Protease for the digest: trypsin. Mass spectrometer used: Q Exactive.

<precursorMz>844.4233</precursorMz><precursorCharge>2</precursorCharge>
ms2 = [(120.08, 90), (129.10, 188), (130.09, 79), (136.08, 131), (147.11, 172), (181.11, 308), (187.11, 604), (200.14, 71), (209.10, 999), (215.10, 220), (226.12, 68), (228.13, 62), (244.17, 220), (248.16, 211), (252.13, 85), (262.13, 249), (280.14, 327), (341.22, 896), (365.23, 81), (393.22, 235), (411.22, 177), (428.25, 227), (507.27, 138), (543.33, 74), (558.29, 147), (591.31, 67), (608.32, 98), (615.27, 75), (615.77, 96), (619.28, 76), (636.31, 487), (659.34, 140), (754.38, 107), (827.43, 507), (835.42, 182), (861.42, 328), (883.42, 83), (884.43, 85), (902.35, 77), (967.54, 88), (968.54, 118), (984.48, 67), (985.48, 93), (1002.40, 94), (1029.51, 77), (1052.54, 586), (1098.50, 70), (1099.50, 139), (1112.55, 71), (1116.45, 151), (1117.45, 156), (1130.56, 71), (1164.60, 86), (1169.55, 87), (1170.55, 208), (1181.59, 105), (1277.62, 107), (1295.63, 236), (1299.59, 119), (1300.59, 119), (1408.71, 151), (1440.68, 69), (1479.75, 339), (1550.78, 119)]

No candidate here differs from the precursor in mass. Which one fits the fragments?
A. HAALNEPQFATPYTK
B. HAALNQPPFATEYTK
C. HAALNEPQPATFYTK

Answer: C
Ion matches (b and y): 18 for A, 14 for B and 22 for C.

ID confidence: high
Peak labels:
120.08,immonium F
129.10,y1-H2O
130.09,y1-NH3
136.08,immonium Y
147.11,y1
181.11,a2
200.14,internal LN-CO
209.10,b2
226.12,internal PQ
228.13,internal LN
248.16,y2
262.13,b3-H2O
280.14,b3
365.23,a4
393.22,b4
411.22,y3
507.27,b5
558.29,y4
608.32,a6
619.28,b6-NH3
636.31,b6
659.34,y5
827.43,y7
835.42,p-H2O++
861.42,b8
1029.51,b10
1052.54,y9
1112.55,b11-H2O
1130.56,b11
1181.59,y10
1277.62,b12
1295.63,y11
1408.71,y12
1440.68,b13
1479.75,y13
1550.78,y14